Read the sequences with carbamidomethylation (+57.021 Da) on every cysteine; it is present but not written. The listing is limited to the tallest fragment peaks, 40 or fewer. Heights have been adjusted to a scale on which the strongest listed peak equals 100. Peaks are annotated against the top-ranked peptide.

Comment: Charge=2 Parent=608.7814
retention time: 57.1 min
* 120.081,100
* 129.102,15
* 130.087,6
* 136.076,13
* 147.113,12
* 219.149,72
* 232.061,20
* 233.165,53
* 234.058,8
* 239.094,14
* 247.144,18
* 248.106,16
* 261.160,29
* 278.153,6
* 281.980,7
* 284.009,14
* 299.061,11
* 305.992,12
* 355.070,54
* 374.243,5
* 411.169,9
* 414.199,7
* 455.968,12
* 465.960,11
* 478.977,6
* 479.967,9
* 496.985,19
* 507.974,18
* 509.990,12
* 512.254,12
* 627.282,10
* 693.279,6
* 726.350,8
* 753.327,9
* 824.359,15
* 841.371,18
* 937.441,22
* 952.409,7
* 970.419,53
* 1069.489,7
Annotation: y1 +K = 147.11, y2 +M = 278.15, y4 +SF = 512.25, y5 +D = 627.28, y6 +V = 726.35, y7 +D = 841.37, y8 +E = 970.42, y9 +V = 1069.49, b2 +FV = 247.14, y1-H2O = 129.10, y1-NH3 = 130.09, y8-H2O = 952.41, a2 = 219.15, Imm-F = 120.08
Potential peptides:
1) FVEDVDSFMK [0.99]
PTMs: none
Calculated mass: 1215.5482 Da
Share of listed intensity explained: 46%
Bond coverage: 8 of 9
Neutral mass: 1215.548 Da

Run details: The sample comes from Homo sapiens. For these spectra the fragmentation method was HCD.